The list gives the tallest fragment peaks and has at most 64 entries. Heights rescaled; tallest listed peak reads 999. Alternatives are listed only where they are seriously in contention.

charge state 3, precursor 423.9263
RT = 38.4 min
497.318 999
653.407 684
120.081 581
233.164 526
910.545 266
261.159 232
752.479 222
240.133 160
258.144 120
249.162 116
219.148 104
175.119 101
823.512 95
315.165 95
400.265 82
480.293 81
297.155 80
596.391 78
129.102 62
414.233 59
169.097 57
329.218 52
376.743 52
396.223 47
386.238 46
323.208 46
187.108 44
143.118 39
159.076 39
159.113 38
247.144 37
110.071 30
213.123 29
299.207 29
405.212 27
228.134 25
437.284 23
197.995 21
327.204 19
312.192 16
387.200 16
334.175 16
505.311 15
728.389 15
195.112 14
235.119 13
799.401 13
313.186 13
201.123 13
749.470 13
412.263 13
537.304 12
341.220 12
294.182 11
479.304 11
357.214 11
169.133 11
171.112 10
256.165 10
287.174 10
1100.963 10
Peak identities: imm(F) at 120.081 | AV-CO internal at 143.118 | SA internal at 159.076 | VS-CO internal at 159.113 | VS-H2O internal at 169.097 | AV internal at 171.112 | y1 at 175.119 | VS internal at 187.108 | PP internal at 195.112 | FV-CO internal at 219.148 | AVG internal at 228.134 | a2 at 233.164 | VSA-H2O internal at 240.133 | FV internal at 247.144 | y4++ at 249.162 | VGV internal at 256.165 | VSA internal at 258.144 | b2 at 261.159 | VPP internal at 294.182 | SAVG internal at 315.165 | PPK internal at 323.208 | y6++ at 327.204 | FVS internal at 334.175 | VSAV internal at 357.214 | y7++ at 376.743 | y3 at 400.265 | FVSA internal at 405.212 | y8++ at 412.263 | y4-H2O at 479.304 | y4-NH3 at 480.293 | y4 at 497.318 | y10++ at 505.311 | y5 at 596.391 | y6 at 653.407 | y7 at 752.479 | y8 at 823.512 | y9 at 910.545
Sequence: LFVSAVGVPPKR (confidence 0.99)
Modifications: none
Elemental formula: C60H100N16O14
Calculated mass: 1268.7605 Da
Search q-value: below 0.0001
Source protein: 2-nitropropane dioxygenase (SMACR_03971, A0A8S8ZZX3)
Location: 119-130
Order not shown by the fragments: L1-F2, P10-K11

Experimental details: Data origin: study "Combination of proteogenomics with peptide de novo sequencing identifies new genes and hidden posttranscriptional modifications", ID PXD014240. The sample was prepared from Sordaria macrospora. Sample conditions: strain: R19027 (wild type); genotype: wild type; genome: PRJNA391581; material: mycelium; time: 7 days; medium: BMM liquid medium; method: trypsin digestion, pH 8. The digest was prepared with trypsin.